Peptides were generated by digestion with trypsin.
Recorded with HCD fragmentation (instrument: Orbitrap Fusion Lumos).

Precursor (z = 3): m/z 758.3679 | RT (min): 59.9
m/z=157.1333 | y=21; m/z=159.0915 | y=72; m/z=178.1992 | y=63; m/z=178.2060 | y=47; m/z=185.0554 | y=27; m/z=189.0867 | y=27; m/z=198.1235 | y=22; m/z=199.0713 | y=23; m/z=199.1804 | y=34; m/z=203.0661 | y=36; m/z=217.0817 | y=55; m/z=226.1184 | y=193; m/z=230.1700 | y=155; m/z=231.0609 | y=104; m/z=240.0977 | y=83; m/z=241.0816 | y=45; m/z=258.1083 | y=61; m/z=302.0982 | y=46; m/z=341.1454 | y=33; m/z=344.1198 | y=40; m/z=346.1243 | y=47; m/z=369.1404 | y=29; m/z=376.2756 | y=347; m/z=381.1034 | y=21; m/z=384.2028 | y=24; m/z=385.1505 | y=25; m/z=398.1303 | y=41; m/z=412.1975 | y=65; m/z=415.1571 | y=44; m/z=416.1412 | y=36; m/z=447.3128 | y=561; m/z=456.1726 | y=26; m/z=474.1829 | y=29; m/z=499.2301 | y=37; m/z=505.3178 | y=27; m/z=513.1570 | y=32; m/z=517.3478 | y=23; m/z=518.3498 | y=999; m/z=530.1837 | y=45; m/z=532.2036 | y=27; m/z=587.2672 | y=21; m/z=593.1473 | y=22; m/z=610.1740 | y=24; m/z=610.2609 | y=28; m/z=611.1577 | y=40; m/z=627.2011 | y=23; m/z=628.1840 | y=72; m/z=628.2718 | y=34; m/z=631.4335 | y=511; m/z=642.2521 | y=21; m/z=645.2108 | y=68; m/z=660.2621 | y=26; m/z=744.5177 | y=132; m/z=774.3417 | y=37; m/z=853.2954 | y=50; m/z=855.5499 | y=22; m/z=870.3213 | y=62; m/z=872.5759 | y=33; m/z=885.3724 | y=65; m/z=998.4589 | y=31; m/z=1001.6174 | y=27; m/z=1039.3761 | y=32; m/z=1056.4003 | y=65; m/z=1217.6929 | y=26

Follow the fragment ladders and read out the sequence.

Neutral precursor mass: 2272.082 Da, from m/z 758.3679 at charge 3+.

In the y series, reading runs from the C-terminus and begins at water plus a proton (19.018):
y1 376.2756: +357.2578 = K(+229.16)
y2 447.3128: +71.0372 = A
y3 518.3498: +71.0370 = A
y4 631.4335: +113.0837 = L/I
y5 744.5177: +113.0842 = L/I
y6 872.5759: +128.0582 = Q
y7 1001.6174: +129.0415 = E
y9 1217.6929: +216.0755 = tentatively D + T, or E + S, order unknown
Subtracting the last y ion from MH+: 1055.40 = a gap of unknown composition

b ions read from the N-terminal end; the starting point is a proton (1.007):
b2 231.0609: +230.0536 = a mass that would fit D + D
b3 302.0982: +71.0373 = A
b4 416.1412: +114.0430 = N
b5 530.1837: +114.0425 = N
b6 645.2108: +115.0271 = D
b8 870.3213: +225.1105 = tentatively P + Q, order unknown
b9 1056.4003: +186.0790 = W

Partial sequence: [230.0536]ANND[225.1105]W[216.0755]EQLLAAK(+229.16). L is written for L/I.

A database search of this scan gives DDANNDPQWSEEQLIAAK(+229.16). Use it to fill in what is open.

230.0536 = DD (calculated 230.054)
225.1105 = PQ (calculated 225.111)
216.0755 = SE (calculated 216.075)
Total: 2272.081 Da calculated, 2272.082 Da from the precursor.

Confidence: high, 99%
Peak annotations:
* 376.2756 = y_1
* 447.3128 = y_2
* 518.3498 = y_3
* 631.4335 = y_4
* 744.5177 = y_5
* 872.5759 = y_6
* 1001.6174 = y_7
* 1217.6929 = y_9
* 231.0609 = b_2
* 302.0982 = b_3
* 416.1412 = b_4
* 530.1837 = b_5
* 645.2108 = b_6
* 870.3213 = b_8
* 1056.4003 = b_9
* 855.5499 = y_6-NH3
* 398.1303 = b_4-H2O
* 513.1570 = b_5-NH3
* 627.2011 = b_6-H2O
* 628.1840 = b_6-NH3
* 853.2954 = b_8-NH3
* 1039.3761 = b_9-NH3
* 203.0661 = a_2
* 189.0867 = internal SE-CO
* 198.1235 = internal PQ-CO
* 199.0713 = internal SE-H2O
* 217.0817 = internal SE
* 226.1184 = internal PQ
* 240.0977 = internal EQ-H2O
* 258.1083 = internal EQ
* 341.1454 = internal DPQ
* 344.1198 = internal NND
* 346.1243 = internal SEE
* 412.1975 = internal PQW
* 415.1571 = internal DANN
* 474.1829 = internal SEEQ
* 499.2301 = internal PQWS
* 532.2036 = internal WSEE
* 628.2718 = internal PQWSE
* 159.0915 = W immonium
* 230.1700 = tag ion